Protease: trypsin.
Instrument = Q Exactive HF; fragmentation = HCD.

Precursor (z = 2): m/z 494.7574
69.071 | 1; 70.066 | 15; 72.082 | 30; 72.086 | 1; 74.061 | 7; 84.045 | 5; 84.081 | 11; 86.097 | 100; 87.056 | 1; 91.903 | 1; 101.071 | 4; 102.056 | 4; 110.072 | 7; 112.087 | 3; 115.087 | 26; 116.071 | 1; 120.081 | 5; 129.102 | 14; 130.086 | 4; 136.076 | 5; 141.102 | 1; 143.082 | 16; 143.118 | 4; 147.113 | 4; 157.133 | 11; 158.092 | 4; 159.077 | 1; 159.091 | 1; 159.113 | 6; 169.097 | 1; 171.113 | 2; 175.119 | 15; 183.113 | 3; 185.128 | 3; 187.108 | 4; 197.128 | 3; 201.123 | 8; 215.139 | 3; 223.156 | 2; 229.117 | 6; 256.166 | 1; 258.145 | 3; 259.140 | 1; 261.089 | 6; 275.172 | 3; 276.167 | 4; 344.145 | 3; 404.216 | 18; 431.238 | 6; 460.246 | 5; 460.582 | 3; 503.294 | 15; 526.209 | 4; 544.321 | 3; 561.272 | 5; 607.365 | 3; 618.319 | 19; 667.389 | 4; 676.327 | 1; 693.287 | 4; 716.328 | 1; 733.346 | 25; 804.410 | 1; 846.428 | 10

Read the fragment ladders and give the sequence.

A precursor at m/z 494.7574 with charge 2+ means a neutral mass of 987.500 Da.

The y-ion series, read from the C-terminus, with a start of 19.018 (water plus a proton):
y1 175.119: +156.101 = R
y2 276.167: +101.048 = T
y4 503.294: +227.127 = a gap consistent with A + R, or L/I + N, or Q + V
y5 618.319: +115.025 = D
y6 733.346: +115.027 = D
y7 846.428: +113.082 = L/I
Step from the last y ion to MH+: 142.08 = a gap consistent with A + A

From the N-terminus, the b series, with one proton (1.007) as its origin:
b2 143.082: +142.075 = a gap consistent with A + A
b3 256.166: +113.084 = L/I

Partial sequence: [gap 142.075]LDD[gap 227.127]TR. Each L may be isoleucine.

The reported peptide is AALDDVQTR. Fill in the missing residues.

AA weighs 142.074, for the gap of 142.075.
VQ weighs 227.127, for the gap of 227.127.
Total: 987.499 Da calculated, 987.500 Da from the precursor.

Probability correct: 99%
Fragment ions:
ion	m/z
imm(V)	72.082
imm(T)	74.061
imm(Q-NH3)	84.045
imm(L/I)	86.097
imm(Q)	101.071
imm(R-NH3)	112.087
a2	115.087
b2	143.082
internal AL-CO	157.133
y1-NH3	158.092
y1	175.119
internal AL	185.128
internal LD-CO	201.123
internal LD	229.117
b3	256.166
y2-NH3	259.140
y2	276.167
internal LDD	344.145
y4	503.294
y5	618.319
y6-NH3	716.328
y6	733.346
y7	846.428